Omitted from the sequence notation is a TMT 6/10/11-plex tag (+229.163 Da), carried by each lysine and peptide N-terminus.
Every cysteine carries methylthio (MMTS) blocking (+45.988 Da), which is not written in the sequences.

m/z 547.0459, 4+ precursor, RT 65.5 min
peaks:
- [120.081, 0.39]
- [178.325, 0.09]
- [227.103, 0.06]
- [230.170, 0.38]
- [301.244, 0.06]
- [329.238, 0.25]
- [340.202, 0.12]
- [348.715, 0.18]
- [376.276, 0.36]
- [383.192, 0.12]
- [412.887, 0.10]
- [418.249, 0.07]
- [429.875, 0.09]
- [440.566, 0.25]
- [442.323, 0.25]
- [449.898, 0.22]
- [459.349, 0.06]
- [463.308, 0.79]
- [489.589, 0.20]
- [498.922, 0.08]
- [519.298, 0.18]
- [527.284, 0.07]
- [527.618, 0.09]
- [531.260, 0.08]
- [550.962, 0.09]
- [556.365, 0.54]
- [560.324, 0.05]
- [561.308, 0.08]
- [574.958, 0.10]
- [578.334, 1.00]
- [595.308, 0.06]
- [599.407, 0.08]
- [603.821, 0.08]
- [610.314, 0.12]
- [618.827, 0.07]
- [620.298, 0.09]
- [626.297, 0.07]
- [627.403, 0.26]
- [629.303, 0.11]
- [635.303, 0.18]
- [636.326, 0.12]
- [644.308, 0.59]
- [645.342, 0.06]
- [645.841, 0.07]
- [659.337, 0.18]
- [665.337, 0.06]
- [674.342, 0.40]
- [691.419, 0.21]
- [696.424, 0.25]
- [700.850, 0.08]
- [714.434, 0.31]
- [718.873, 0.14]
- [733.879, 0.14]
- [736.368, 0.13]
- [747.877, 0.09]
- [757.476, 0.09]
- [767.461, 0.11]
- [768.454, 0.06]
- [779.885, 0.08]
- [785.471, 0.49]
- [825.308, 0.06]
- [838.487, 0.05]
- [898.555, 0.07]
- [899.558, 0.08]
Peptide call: VLNASAIPEGQFIDSK plus a calcium ion in place of two protons (+37.947 Da), site not determined
Est. probability: 0.90
Neutral mass: 2184.154 Da
Peak labels:
| m/z | ion |
|---|---|
| 578.334 | y3 |
| 463.308 | y2 |
| 644.308 | y9 2+ |
| 556.365 | b3 |
| 785.471 | b6 |
| 120.081 | F immonium |
| 230.170 | whole tag |
| 376.276 | y1 |
| 714.434 | b5 |
| 627.403 | b4 |
| 329.238 | b1 |
| 696.424 | b5-H2O |
| 442.323 | b2 |
| 691.419 | y4 |
| 635.303 | y9-H2O 2+ |
| 736.368 | y11 2+ |
| 767.461 | b6-H2O |
| 757.476 | a6 |
| 779.885 | y12 2+ |
| 700.850 | y10 2+ |
| 561.308 | y3-NH3 |
| 599.407 | a4 |
| 898.555 | b7 |
| 301.244 | a1 |
| 838.487 | y5 |
| 560.324 | y3-H2O |

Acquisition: The specimen is from Mus musculus. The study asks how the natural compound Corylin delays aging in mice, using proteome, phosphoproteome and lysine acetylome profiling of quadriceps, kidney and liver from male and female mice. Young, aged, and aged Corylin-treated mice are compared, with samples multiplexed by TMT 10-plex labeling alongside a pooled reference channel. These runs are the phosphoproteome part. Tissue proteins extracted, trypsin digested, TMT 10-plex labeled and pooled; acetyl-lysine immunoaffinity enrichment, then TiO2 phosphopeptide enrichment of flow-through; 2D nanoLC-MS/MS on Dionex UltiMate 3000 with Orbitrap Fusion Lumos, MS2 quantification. Proteins were cut into peptides with trypsin. MS/MS acquired on Orbitrap Fusion Lumos.